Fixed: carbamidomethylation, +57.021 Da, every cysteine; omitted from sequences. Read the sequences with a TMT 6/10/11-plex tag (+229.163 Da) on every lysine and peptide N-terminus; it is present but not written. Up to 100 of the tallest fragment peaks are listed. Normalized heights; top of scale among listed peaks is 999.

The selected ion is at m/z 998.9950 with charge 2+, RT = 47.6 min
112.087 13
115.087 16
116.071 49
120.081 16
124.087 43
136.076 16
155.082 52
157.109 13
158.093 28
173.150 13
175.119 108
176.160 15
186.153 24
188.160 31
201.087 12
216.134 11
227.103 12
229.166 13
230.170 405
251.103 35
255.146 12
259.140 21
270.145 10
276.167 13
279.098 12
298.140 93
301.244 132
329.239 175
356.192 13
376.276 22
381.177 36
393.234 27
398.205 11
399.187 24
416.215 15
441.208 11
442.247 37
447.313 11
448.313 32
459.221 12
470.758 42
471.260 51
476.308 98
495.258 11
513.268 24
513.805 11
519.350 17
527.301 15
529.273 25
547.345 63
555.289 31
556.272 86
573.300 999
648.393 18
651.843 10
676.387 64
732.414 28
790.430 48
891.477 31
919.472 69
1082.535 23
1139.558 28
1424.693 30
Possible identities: {"VFAENEYGIGDPGE[+14.0157]TR": "good"}
Chemical formula: C85[13C]4H134N21[15N]O30 | Monoisotopic mass: 1995.9741 Da | Bonds covered: 11 of 15 | Protein match: Titin (Ttn, A2ASS6) | Location: 21649-21664 | Measured neutral mass: 1995.975 Da
Identified fragments: {"175.12": "y1+", "276.17": "y2+", "573.30": "y5+", "329.24": "b1+", "476.31": "b2+", "547.35": "b3+", "676.39": "b4+", "790.43": "b5+", "919.47": "b6+", "1082.54": "b7+", "1139.56": "b8+", "1424.69": "b11+", "157.11": "y1-H2O+", "158.09": "y1-NH3+", "259.14": "y2-NH3+", "459.22": "y4-NH3+", "555.29": "y5-H2O+", "556.27": "y5-NH3+", "301.24": "a1+", "448.31": "a2+", "519.35": "a3+", "648.39": "a4+", "891.48": "a6+", "155.08": "internal PG", "201.09": "internal AE", "298.14": "internal PGE[+14.0157]", "399.19": "internal PGE[+14.0157]T", "112.09": "imm. R-NH3", "120.08": "imm. F", "136.08": "imm. Y", "230.17": "tag ion"}

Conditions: Species of origin: Mus musculus. Sample conditions: strain: C57BL/6 background; material: tibialis anterior muscle; health: mixed: healthy and Duchenne muscular dystrophy models; multiplexed genotypes: wild type, mdx, mdx52 (3 mice each); fraction: IEF fraction 21. Protease used: trypsin. The fragmentation method was HCD, and the measurements were made on Q Exactive.